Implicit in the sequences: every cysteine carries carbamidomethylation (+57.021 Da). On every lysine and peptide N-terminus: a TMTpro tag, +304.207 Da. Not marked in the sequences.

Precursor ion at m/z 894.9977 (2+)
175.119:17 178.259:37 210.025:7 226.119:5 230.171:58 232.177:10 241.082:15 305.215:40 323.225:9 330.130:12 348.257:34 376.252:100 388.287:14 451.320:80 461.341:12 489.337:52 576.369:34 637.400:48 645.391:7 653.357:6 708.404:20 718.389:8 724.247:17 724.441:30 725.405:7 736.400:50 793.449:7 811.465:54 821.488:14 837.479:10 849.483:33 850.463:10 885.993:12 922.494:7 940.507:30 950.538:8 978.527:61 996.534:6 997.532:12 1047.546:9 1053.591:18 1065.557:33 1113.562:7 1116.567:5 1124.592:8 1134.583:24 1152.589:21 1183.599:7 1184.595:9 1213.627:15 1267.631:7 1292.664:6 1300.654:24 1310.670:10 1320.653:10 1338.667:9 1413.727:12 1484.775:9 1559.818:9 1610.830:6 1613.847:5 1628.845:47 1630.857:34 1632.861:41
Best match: ALSCLESSWK
Probability correct: 99%
Modified residues: only the fixed ones; Molecular formula: C67[13C]14H131N15[15N]4O23S; Precursor mass error: +4.0 ppm; Matched intensity: 65%; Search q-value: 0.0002; Order taken from the database: none
Annotation:
* 305.22 = cleaved tag
* 348.26 = a1
* 376.25 = b1
* 451.32 = y1
* 461.34 = a2
* 489.34 = b2
* 576.37 = b3
* 637.40 = y2
* 708.40 = a4
* 718.39 = b4-18
* 736.40 = b4
* 793.45 = y4-18
* 811.47 = y4
* 821.49 = a5
* 849.48 = b5
* 885.99 = p-18(2+)
* 922.49 = y5-18
* 940.51 = y5
* 978.53 = b6
* 1047.55 = b7-18
* 1053.59 = y6
* 1065.56 = b7
* 1124.59 = a8
* 1134.58 = b8-18
* 1152.59 = b8
* 1213.63 = y7
* 1300.65 = y8
* 1310.67 = a9
* 1320.65 = b9-18
* 1338.67 = b9
* 1413.73 = y9

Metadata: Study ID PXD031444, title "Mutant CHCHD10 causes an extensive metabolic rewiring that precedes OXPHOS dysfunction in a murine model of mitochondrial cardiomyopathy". Taxonomy: Mus musculus. Sample conditions: material: heart. Enzyme: trypsin. Acquisition details: instrument Orbitrap Fusion Lumos, fragmentation HCD.